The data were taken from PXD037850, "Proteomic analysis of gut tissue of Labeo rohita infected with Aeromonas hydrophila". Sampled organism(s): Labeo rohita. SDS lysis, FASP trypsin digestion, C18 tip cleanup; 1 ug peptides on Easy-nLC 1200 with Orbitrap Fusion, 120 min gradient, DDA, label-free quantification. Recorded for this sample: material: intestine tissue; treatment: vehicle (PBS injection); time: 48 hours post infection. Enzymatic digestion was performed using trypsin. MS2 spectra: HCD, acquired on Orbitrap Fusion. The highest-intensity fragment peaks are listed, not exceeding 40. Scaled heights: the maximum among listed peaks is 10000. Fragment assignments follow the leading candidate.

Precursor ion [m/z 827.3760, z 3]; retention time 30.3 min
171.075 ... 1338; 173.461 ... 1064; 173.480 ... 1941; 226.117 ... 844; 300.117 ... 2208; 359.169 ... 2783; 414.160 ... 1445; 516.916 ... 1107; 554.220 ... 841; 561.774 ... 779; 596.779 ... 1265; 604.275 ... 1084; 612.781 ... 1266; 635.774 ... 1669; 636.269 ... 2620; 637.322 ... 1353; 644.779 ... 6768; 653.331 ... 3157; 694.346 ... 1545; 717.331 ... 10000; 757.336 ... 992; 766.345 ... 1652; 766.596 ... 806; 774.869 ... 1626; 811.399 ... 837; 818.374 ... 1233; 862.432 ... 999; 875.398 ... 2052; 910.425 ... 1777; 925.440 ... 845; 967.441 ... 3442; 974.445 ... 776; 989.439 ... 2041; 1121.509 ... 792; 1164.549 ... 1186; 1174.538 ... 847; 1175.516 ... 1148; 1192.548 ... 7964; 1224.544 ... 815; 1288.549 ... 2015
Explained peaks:
717.331 y7
359.169 y7(2+)
818.374 y8 +T
875.398 y9 +G
989.439 y10 +N
1288.549 y13 +P(+15.99)GE
644.779 y13(2+)
757.336 y16(2+) +PGA
967.441 b11
1121.509 b13 +PG
1192.548 b14 +A
596.779 b14(2+)
653.331 y7-CH4SO
811.399 y9-CH4SO
925.440 y10-CH4SO
1224.544 y13-CH4SO
612.781 y13-CH4SO(2+)
635.774 y13-H2O(2+)
636.269 y13-NH3(2+)
1174.538 b14-H2O
1164.549 a14
171.075 internal P(+15.99)G
226.117 internal GPA
300.117 internal P(+15.99)GE
414.160 internal P(+15.99)GEN
Interpretation: GDTGPAGPKGEPGAP(+15.99)GENGTP(+15.99)GAM(+15.99)GPR [speculative, 30%]; GDTGPAGPKGEPGAP(+15.99)GENGTP(+15.99)GAMGP(+15.99)R [speculative, 10%]; anything else [tentative, 60%]